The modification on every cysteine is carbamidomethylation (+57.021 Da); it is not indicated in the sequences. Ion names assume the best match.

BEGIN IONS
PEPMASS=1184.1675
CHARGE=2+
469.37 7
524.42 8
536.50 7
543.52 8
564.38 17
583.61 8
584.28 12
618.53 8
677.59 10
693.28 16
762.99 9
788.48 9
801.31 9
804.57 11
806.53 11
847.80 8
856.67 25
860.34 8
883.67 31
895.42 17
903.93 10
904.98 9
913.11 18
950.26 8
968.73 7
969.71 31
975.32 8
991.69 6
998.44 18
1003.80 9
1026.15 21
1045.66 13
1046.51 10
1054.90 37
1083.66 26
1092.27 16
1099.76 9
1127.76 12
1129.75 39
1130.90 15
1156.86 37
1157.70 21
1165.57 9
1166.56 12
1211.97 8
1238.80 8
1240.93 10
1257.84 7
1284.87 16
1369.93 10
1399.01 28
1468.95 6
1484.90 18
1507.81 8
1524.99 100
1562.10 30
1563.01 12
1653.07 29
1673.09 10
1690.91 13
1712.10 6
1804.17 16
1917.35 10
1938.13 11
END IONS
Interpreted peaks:
543.52  y5
883.67  y8 +NLI
1099.76  y10 +TD
1156.86  y11 +G
1284.87  y12 +K
1399.01  y13 +N
1562.10  y14 +Y
1804.17  y16 +LE
1917.35  y17 +I
1092.27  y19++ +HE
1127.76  y20++ +A
564.38  b5
677.59  b6 +L
806.53  b7 +E
969.71  b8 +Y
1083.66  b9 +N
1369.93  b12 +KGT
1484.90  b13 +D
1712.10  b15 +NL
856.67  b15++
913.11  b16++ +I
1938.13  b17 +L
1026.15  b18++ +L
1054.90  b19++ +G
1673.09  y15-H2O
950.26  y17-H2O++
788.48  b7-H2O
536.50  a5
1157.70  y11 isotope
1563.01  y14 isotope
Likeliest peptide: IAHEILEYNKGTDNLILLGIK
Probability correct: 99%
Other contenders: none
Molecular formula: C108H179N27O32
Monoisotopic mass: 2366.3209 Da
Bond coverage: 17 of 20
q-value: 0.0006
Protein match: Bifunctional protein PyrR (pyrR, A6QG99)
Location: 19-39
Protein's organism: Staphylococcus aureus
Neutral mass: 2366.320 Da
Order taken from the database: H3-E4, N14-L15, I20-K21

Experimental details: Organism(s): Staphylococcus aureus subsp. aureus str. Newman. Conditions of this sample: strain: Newman; material: cells; medium: chemically defined medium without methionine; treatment: methionine addition after methionine deprivation; dose: 10 mM methionine. The protease here was trypsin. The fragment scans are low resolution (about ±0.5 m/z).